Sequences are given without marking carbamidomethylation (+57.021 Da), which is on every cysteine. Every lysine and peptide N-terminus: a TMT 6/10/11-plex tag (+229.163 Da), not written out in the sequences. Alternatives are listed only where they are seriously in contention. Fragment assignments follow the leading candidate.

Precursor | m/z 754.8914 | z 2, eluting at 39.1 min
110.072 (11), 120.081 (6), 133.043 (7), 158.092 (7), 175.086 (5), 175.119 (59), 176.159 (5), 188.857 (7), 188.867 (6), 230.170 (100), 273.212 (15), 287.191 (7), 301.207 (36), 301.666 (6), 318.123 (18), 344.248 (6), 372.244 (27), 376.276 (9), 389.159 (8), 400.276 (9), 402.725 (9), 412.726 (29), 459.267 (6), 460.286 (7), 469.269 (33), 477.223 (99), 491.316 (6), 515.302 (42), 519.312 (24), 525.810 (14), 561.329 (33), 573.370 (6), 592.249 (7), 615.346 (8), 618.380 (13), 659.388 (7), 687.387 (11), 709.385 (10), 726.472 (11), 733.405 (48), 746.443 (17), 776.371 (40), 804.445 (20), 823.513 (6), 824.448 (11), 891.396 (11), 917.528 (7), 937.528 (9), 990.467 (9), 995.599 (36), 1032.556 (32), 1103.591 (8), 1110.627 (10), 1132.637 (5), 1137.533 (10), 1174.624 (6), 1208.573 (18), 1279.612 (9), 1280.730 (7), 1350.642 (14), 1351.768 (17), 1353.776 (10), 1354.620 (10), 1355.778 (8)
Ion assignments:
y1: 175.119
y4: 477.223
y5: 592.249
y7: 776.371
y8: 891.396
y9: 990.467
y10: 1137.533
y11: 1208.573
b1: 301.207
b2: 372.244
b3: 519.312
b4: 618.380
b5: 733.405
b6: 804.445
b7: 917.528
b8: 1032.556
b9: 1103.591
b10: 1174.624
y1-NH3: 158.092
y2-NH3: 318.123
y3-NH3: 389.159
a1: 273.212
a2: 344.248
a3: 491.316
Imm-F: 120.081
Imm-C(cam): 133.043
intact tag: 230.170
Plausible peptides: {"AAFVDAIDAACR": "99%"}
Formula: C62[13C]4H106N17[15N]O20S
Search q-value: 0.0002
Observed mass: 1507.768 Da
Order not shown by the fragments: none

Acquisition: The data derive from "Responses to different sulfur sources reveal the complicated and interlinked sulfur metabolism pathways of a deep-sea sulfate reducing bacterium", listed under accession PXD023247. The sample was taken from Oceanidesulfovibrio marinus. Experimental condition: run type: fraction series; strain: CS1; material: cells. The digesting enzyme was trypsin. Note that the data were acquired on Q Exactive Plus with HCD fragmentation.